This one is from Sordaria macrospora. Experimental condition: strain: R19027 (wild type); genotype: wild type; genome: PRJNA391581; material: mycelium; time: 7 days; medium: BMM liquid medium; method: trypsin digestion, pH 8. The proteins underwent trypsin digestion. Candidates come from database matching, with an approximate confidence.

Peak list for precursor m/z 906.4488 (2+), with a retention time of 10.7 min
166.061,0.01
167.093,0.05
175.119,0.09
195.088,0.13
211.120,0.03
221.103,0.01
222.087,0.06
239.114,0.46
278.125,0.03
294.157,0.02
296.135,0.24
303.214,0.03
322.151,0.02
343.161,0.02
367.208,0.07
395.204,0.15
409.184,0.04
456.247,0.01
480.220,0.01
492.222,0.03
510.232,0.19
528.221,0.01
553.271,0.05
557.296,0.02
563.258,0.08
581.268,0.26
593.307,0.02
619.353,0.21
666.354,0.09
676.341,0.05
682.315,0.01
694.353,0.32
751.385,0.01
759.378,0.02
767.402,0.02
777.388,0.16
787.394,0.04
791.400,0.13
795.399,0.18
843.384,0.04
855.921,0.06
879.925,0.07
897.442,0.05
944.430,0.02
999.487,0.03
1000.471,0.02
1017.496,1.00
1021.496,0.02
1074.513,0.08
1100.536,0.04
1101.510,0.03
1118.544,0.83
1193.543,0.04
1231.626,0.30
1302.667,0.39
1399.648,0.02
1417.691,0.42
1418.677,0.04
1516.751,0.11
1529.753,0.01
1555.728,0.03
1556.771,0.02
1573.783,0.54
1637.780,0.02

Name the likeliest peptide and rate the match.
THGVDAITPEGDTTNKR [very high]

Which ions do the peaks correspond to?
| m/z | ion |
|---|---|
| 167.093 | internal HG-CO |
| 175.119 | y1 |
| 195.088 | internal HG |
| 211.120 | a2 |
| 221.103 | b2-H2O |
| 239.114 | b2 |
| 278.125 | b3-H2O |
| 294.157 | internal HGV |
| 296.135 | b3 |
| 303.214 | y2 |
| 343.161 | internal GVDA |
| 367.208 | a4 |
| 395.204 | b4 |
| 409.184 | internal HGVD |
| 492.222 | b5-H2O |
| 510.232 | b5 |
| 553.271 | a6 |
| 563.258 | b6-H2O |
| 581.268 | b6 |
| 619.353 | y5 |
| 666.354 | a7 |
| 676.341 | b7-H2O |
| 694.353 | b7 |
| 767.402 | a8 |
| 777.388 | b8-H2O |
| 787.394 | y15^2+ |
| 791.400 | y7 |
| 795.399 | b8 |
| 855.921 | y16^2+ |
| 897.442 | p-H2O^2+ |
| 999.487 | y9-H2O |
| 1000.471 | y9-NH3 |
| 1017.496 | y9 |
| 1021.496 | b10 |
| 1100.536 | y10-H2O |
| 1101.510 | y10-NH3 |
| 1118.544 | y10 |
| 1193.543 | b12 |
| 1231.626 | y11 |
| 1302.667 | y12 |
| 1417.691 | y13 |
| 1516.751 | y14 |
| 1573.783 | y15 |
| 1637.780 | b16 |

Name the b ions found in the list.
b2, b3, b4, b5, b6, b7, b8, b10, b12 and b16.

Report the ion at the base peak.
m/z 1017.496 is due to y9, that is, the last 9 residues (PEGDTTNKR), charge 1+.